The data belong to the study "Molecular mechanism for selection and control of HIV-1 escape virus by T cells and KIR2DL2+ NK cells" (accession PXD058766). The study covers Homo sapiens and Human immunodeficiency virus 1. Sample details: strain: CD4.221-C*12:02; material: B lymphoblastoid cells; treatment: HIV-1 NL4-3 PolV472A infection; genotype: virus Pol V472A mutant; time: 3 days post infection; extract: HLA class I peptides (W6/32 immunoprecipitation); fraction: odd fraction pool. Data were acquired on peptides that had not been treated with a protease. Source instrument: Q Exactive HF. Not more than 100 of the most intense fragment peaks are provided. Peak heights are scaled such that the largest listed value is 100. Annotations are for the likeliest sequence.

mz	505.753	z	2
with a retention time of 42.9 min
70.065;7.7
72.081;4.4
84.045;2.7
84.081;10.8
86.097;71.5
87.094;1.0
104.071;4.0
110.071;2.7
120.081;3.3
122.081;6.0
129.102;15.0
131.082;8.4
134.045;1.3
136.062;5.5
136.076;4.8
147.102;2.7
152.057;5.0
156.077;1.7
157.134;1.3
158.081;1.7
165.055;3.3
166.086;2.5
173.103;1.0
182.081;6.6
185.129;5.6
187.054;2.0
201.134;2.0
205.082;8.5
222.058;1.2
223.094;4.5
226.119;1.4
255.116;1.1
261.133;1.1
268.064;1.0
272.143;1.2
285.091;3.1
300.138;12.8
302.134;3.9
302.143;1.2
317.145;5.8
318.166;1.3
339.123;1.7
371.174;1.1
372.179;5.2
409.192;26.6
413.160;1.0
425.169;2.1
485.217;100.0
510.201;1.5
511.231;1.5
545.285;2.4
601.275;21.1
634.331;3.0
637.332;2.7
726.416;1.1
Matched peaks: y1 +Y 182.081 | y2 +C 285.091 | y4 +PQ 510.201 | b7 726.416 | a2 131.082 | imm(P) 70.065 | imm(Q-NH3) 84.045 | imm(K-NH3) 84.081 | imm(L/I) 86.097 | imm(Y) 136.076
Top candidate: SAIKTPQCY (0.90)
Mods: none
Chemical formula: C44H71N11O14S
Theoretical neutral mass: 1009.4903 Da
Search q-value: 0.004
Source protein: E3 ubiquitin-protein transferase MAEA (MAEA, Q7L5Y9)
Position in protein: 295-303